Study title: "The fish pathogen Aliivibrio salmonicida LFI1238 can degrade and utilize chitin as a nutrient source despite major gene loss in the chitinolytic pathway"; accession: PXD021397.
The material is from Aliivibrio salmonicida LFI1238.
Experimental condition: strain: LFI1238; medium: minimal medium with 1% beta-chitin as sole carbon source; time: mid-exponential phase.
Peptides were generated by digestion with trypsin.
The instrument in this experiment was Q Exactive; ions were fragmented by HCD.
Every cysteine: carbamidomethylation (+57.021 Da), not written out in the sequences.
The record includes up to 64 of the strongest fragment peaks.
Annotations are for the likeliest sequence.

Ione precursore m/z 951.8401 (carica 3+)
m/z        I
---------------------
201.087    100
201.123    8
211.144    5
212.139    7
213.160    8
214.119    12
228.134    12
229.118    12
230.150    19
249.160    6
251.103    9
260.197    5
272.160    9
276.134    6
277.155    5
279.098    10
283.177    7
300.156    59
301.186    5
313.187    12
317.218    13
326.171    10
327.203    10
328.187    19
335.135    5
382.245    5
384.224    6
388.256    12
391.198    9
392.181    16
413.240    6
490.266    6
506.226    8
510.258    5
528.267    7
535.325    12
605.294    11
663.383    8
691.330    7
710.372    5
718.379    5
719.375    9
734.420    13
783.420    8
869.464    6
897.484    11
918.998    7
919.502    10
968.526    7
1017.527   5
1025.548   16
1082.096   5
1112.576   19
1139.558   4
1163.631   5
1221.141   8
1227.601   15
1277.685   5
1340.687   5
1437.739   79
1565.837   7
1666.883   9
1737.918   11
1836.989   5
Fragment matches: 201.087 -> b2 | 201.123 -> int(EV-CO) | 211.144 -> int(PI) | 212.139 -> int(TK-H2O) | 213.160 -> int(VL) | 214.119 -> int(NV) | 228.134 -> int(LN) | 229.118 -> int(EV) | 230.150 -> int(TK) | 249.160 -> int(YL-CO) | 251.103 -> int(DY-CO) | 260.197 -> y2 | 272.160 -> a3 | 276.134 -> int(QF) | 277.155 -> int(YL) | 279.098 -> int(DY) | 283.177 -> int(ATK-H2O) | 300.156 -> b3 | 301.186 -> int(ATK) | 313.187 -> int(NVV) | 317.218 -> y3 | 326.171 -> int(PID) | 327.203 -> int(LNV) | 328.187 -> int(VLD) | 384.224 -> int(NVVA) | 388.256 -> y4 | 391.198 -> int(YLN) | 392.181 -> int(LDY) | 413.240 -> b4 | 490.266 -> int(YLNV) | 506.226 -> int(DYLN) | 510.258 -> b5-H2O | 528.267 -> b5 | 535.325 -> y5 | 605.294 -> y12-H2O++ | 663.383 -> y6 | 691.330 -> b6 | 710.372 -> y14-H2O++ | 719.375 -> y14++ | 734.420 -> y7 | 783.420 -> y15++ | 869.464 -> y17++ | 897.484 -> y8 | 918.998 -> y18++ | 919.502 -> y18++ M+1 | 968.526 -> y9 | 1017.527 -> b9 | 1025.548 -> y10 | 1082.096 -> y21++ | 1112.576 -> y11 | 1163.631 -> y22++ | 1221.141 -> y23++ | 1227.601 -> y12 | 1277.685 -> y24++ | 1340.687 -> y13 | 1437.739 -> y14 | 1565.837 -> y15 | 1666.883 -> y16 | 1737.918 -> y17 | 1836.989 -> y18
Peptide matches:
  AEVLDYLNVVATKPIDSGAYAQFAGIK (firm)
Modifications: none | Formula: C131H205N31O40 | Error: +0.9 ppm | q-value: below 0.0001 | Protein match: 5'-nucleotidase (nutA, B6EHI5) | Position in protein: 444-470 | Taxon: Aliivibrio salmonicida | Observed mass: 2852.498 Da | Residues the ladder does not order: A1-E2, L7-V9, I26-K27